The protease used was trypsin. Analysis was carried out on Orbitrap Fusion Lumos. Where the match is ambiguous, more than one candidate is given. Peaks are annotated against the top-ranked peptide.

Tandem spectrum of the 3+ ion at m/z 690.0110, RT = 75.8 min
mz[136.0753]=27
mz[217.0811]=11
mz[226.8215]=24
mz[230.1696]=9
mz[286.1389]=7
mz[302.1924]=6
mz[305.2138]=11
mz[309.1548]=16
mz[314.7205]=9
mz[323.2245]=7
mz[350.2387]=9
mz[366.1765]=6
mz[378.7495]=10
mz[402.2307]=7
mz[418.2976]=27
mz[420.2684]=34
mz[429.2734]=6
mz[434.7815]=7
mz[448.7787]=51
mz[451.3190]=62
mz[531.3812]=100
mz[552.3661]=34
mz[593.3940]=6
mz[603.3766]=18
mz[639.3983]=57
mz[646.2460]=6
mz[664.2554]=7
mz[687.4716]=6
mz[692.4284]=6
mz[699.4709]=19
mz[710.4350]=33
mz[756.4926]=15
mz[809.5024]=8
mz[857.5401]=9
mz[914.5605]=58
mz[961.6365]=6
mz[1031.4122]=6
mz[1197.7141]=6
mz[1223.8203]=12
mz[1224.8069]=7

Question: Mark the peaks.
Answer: 136.08 (immonium Y), 217.08 (b2), 286.14 (internal GVE), 305.21 (cleaved tag), 451.32 (y1), 552.37 (y2), 639.40 (y3), 646.25 (b6-H2O), 664.26 (b6), 692.43 (y4-H2O), 710.44 (y4), 809.50 (y5), 1031.41 (b9)

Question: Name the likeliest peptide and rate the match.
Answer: SEEGNFFYGVEVASTK(tmtpro)
Match confidence: high, 99%

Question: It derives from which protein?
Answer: Major outer membrane protein (Bd0427, Q6MQN4), residues 243 to 258.

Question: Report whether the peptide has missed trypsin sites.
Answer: No.

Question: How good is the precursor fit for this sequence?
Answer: Theoretical m/z = 690.0113, thus error = -0.5 ppm.

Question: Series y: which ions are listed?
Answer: y1, y2, y3, y4 and y5.